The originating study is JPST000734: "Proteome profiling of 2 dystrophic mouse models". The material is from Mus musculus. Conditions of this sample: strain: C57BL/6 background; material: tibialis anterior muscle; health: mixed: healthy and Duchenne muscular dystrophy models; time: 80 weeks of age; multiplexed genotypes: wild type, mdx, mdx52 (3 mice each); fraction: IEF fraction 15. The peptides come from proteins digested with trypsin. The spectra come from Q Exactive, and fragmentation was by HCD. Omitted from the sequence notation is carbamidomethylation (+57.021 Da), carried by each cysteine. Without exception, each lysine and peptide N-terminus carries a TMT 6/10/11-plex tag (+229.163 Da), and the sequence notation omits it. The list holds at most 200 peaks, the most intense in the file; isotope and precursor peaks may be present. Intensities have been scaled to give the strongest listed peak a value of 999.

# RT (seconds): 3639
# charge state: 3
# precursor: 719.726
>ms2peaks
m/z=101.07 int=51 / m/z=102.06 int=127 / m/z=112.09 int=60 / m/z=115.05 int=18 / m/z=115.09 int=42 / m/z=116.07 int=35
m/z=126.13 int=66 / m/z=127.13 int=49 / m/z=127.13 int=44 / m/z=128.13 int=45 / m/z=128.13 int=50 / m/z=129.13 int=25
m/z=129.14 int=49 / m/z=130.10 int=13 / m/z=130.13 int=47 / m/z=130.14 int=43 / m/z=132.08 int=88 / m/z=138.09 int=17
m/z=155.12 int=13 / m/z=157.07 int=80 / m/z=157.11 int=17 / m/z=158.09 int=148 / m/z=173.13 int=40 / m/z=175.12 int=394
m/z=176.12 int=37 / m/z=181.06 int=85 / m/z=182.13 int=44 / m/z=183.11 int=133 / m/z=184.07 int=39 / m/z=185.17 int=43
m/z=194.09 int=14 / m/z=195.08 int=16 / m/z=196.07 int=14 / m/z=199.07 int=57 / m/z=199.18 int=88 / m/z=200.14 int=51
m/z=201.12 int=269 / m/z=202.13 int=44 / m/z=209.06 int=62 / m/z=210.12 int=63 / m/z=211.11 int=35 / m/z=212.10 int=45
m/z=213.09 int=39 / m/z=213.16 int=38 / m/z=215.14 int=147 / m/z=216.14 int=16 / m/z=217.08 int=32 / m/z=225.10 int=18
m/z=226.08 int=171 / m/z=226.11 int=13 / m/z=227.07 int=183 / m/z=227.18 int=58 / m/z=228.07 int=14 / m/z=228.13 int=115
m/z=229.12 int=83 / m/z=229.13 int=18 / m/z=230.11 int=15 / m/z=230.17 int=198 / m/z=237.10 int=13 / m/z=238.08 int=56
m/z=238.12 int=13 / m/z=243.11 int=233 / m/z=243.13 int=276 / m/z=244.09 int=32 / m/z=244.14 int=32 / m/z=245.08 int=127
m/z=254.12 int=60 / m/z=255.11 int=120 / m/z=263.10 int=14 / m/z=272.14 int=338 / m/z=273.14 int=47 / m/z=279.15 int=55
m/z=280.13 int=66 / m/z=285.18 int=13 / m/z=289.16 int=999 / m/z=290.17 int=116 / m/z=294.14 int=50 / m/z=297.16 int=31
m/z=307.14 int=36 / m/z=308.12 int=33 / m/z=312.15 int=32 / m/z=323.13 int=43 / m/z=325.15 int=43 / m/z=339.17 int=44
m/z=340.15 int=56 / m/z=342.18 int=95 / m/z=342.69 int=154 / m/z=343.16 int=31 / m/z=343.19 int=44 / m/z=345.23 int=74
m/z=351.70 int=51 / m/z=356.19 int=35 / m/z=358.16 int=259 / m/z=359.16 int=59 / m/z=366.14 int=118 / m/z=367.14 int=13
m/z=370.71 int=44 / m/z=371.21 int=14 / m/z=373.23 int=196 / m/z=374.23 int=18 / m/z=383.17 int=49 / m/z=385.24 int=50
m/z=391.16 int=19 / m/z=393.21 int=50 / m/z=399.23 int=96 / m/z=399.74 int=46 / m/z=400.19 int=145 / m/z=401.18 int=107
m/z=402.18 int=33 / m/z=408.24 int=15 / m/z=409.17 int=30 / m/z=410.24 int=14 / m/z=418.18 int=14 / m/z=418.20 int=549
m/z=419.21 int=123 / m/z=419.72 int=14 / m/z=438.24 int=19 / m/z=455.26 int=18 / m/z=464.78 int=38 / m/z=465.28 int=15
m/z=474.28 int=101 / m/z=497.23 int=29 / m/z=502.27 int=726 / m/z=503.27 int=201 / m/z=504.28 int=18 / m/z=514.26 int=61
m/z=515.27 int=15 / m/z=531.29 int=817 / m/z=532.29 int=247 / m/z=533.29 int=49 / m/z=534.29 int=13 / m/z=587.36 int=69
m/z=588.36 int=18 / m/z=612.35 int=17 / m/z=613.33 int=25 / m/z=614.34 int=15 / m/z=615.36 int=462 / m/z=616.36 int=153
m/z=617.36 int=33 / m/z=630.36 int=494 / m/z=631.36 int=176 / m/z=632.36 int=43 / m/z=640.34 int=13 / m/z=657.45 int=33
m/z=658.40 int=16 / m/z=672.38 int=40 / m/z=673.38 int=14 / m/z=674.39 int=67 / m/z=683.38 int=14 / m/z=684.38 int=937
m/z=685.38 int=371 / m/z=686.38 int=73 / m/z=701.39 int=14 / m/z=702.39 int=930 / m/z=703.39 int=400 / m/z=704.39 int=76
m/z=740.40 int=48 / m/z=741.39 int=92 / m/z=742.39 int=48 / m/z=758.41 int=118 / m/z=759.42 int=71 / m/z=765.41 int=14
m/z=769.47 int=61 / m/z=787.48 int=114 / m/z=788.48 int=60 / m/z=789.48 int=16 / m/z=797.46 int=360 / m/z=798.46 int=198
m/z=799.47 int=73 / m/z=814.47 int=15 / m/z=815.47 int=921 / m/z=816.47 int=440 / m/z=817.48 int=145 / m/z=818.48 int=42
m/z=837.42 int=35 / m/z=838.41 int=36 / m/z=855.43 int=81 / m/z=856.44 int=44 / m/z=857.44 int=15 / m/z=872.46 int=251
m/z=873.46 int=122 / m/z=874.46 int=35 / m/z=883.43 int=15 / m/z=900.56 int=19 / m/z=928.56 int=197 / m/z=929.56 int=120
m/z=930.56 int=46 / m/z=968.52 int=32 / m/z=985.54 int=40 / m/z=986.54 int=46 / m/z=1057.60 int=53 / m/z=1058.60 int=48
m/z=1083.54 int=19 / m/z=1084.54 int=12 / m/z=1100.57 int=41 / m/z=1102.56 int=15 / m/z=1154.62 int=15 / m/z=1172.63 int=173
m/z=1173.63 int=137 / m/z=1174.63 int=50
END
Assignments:
- y1, 175.12
- y2, 289.16
- y3, 418.20
- y4, 531.29
- y5, 630.36
- y6, 758.41
- y7, 872.46
- y8, 985.54
- y9, 1100.57
- b1, 373.23
- b2, 502.27
- b3, 615.36
- b4, 702.39
- b5, 815.47
- b6, 928.56
- b7, 1057.60
- b8, 1172.63
- y1-H2O, 157.11
- y1-NH3, 158.09
- y2-NH3, 272.14
- y3-H2O, 400.19
- y3-NH3, 401.18
- y4-NH3, 514.26
- y5-H2O, 612.35
- y5-NH3, 613.33
- y6-H2O, 740.40
- y6-NH3, 741.39
- y6-H2O²⁺, 370.71
- y7-NH3, 855.43
- y8-NH3, 968.52
- y9-NH3, 1083.54
- b4-H2O, 684.38
- b5-H2O, 797.46
- b8-H2O, 1154.62
- a1, 345.23
- a2, 474.28
- a3, 587.36
- a4, 674.39
- a5, 787.48
- a6, 900.56
- int(IS-CO), 173.13
- int(IS-H2O), 183.11
- int(VI-CO), 185.17
- int(LL-CO), 199.18
- int(LN-CO), 200.14
- int(IS), 201.12
- int(VI), 213.16
- int(EI-CO), 215.14
- int(ED-CO), 217.08
- int(EN-H2O), 226.08
- int(ED-H2O), 227.07
- int(LL), 227.18
- int(LN), 228.13
- int(DL), 229.12
- int(NQ), 243.11
- int(EI), 243.13
- int(EN), 244.09
- int(ED), 245.08
- int(NQV), 342.18
- int(DLN), 343.16
- int(LNQ), 356.19
- int(LED), 358.16
- int(LNQV), 455.26
- imm(Q), 101.07
- imm(E), 102.06
- imm(R-NH3), 112.09
- cleaved tag, 230.17
- tag reporter, 126.13
- tag reporter, 127.13
- tag reporter, 127.13
- tag reporter, 128.13
- tag reporter, 128.13
- tag reporter, 129.13
- tag reporter, 129.14
- tag reporter, 130.13
- tag reporter, 130.14
- y1 iso1, 176.12
- int(IS) iso1, 202.13
- int(EI-CO) iso1, 216.14
- int(ED-H2O) iso1, 228.07
- int(EI) iso1, 244.14
- y2-NH3 iso1, 273.14
- y2 iso1, 290.17
- int(LED) iso1, 359.16
- y6-H2O²⁺ iso1, 371.21
- b1 iso1, 374.23
- y3-NH3 iso1, 402.18
- y3 iso1, 419.21
- b2 iso1, 503.27
- b2 iso2, 504.28
- y4-NH3 iso1, 515.27
- y4 iso1, 532.29
- y4 iso2, 533.29
- y4 iso3, 534.29
- a3 iso1, 588.36
- y5-NH3 iso1, 614.34
- b3 iso1, 616.36
- b3 iso2, 617.36
- y5 iso1, 631.36
- y5 iso2, 632.36
- b4-H2O iso1, 685.38
- b4-H2O iso2, 686.38
- b4 iso1, 703.39
- b4 iso2, 704.39
- y6-NH3 iso1, 742.39
- y6 iso1, 759.42
- a5 iso1, 788.48
- a5 iso2, 789.48
- b5-H2O iso1, 798.46
- b5-H2O iso2, 799.47
- b5 iso1, 816.47
- b5 iso2, 817.48
- b5 iso3, 818.48
- y7-NH3 iso1, 856.44
- y7-NH3 iso2, 857.44
- y7 iso1, 873.46
- y7 iso2, 874.46
- b6 iso1, 929.56
- b6 iso2, 930.56
- y8 iso1, 986.54
- b7 iso1, 1058.60
- y9-NH3 iso1, 1084.54
- b8 iso1, 1173.63
- b8 iso2, 1174.63
Peptide matches:
* E[+14.0157]EISLLEDLNQVIENR: 90%
Cleavages seen: 15 of 15
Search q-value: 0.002
Taxon: Mus musculus
Neutral mass: 2156.156 Da